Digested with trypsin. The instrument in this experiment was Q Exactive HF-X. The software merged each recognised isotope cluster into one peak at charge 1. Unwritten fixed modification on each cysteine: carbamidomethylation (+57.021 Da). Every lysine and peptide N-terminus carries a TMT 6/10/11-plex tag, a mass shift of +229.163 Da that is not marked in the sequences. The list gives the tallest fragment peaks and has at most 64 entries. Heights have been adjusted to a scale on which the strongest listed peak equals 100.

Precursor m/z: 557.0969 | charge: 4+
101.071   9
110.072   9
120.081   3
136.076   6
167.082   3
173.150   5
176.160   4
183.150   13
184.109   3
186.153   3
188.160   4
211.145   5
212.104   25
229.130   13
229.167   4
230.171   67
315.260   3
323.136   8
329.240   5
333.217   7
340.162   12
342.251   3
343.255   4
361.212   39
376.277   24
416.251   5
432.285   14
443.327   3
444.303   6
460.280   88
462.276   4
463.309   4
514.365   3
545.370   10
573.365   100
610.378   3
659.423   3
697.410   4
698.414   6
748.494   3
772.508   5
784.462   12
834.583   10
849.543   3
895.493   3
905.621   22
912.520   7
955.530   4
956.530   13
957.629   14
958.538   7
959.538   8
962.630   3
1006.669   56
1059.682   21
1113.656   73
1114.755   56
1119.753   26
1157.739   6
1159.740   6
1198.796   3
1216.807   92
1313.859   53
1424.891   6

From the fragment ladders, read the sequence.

The precursor ion (m/z 557.0969, charge 4+) has a neutral mass of 2224.358 Da.

The y-ion series, read from the C-terminus, with a start of 19.018 (water plus a proton):
y1 376.277: +357.259 = K(+229.16)
y3 834.583: +458.306 = a gap consistent with K(+229.16) + T
y4 905.621: +71.038 = A
y5 1006.669: +101.048 = T
y6 1119.753: +113.084 = L/I
y7 1216.807: +97.054 = P
y8 1313.859: +97.052 = P
From the final y ion to the whole peptide (MH+): 911.51 = unidentified residues

Reading the b ions from the N-terminus, with a proton (1.007) as the start:
b1 361.212: +360.205 = M with the terminal +229.16
b2 460.280: +99.068 = V
b3 573.365: +113.085 = L/I
b5 784.462: +211.097 = a gap consistent with N + P
b6 912.520: +128.058 = Q

So far the sequence reads MVL{211.097}QPPLTA{458.306}K, with masses in place of the unread parts. I and L are not distinguished.

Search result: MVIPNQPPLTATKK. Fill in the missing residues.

211.097 = PN (calculated 211.096)
458.306 = TK[TMT6plex] (calculated 458.306)
Whole peptide: calculated 2224.359 Da, measured 2224.358.

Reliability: 99%
Peak assignments:
- 376.28: y_1
- 834.58: y_3
- 905.62: y_4
- 1006.67: y_5
- 1119.75: y_6
- 1216.81: y_7
- 1313.86: y_8
- 361.21: b_1
- 460.28: b_2
- 573.37: b_3
- 784.46: b_5
- 912.52: b_6
- 1198.80: y_7-H2O
- 1424.89: y_9-NH3
- 895.49: b_6-NH3
- 333.22: a_1
- 432.29: a_2
- 545.37: a_3
- 183.15: internal-IP-CO
- 184.11: internal-PN-CO
- 211.15: internal-IP
- 212.10: internal-PN
- 340.16: internal-PNQ
- 101.07: Q immonium
- 230.17: intact tag